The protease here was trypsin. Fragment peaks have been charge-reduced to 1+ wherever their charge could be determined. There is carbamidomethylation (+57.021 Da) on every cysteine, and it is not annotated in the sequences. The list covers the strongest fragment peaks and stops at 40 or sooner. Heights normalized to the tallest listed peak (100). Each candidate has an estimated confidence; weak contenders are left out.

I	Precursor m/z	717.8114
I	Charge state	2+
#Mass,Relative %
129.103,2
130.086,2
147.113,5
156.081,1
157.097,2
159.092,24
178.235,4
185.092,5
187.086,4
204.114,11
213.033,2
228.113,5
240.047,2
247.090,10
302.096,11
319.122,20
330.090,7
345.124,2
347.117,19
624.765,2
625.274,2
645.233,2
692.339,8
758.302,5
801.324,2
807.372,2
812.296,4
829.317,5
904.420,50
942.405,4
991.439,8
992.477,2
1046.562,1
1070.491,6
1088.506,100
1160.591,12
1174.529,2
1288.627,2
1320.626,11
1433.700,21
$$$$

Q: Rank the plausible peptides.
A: WCPSPDCSNAIK, 99%

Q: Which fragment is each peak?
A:
1088.506  y10
904.420  y8
159.092  imm(W)
319.122  a2
347.117  b2
991.439  y9
692.339  y6
1070.491  y10-H2O
147.113  y1
185.092  int. PS
645.233  int. PDCSNA
130.086  y1-NH3
157.097  int. PS-CO
807.372  y7
345.124  int. CPS
129.103  y1-H2O
624.765  y11(2+)

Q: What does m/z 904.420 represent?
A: m/z: 904.420 | Ion: y8 | Description: the last 8 residues (PDCSNAIK), charge 1+

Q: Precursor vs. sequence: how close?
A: The deviation from the calculated m/z of 717.8107 is +1.0 ppm.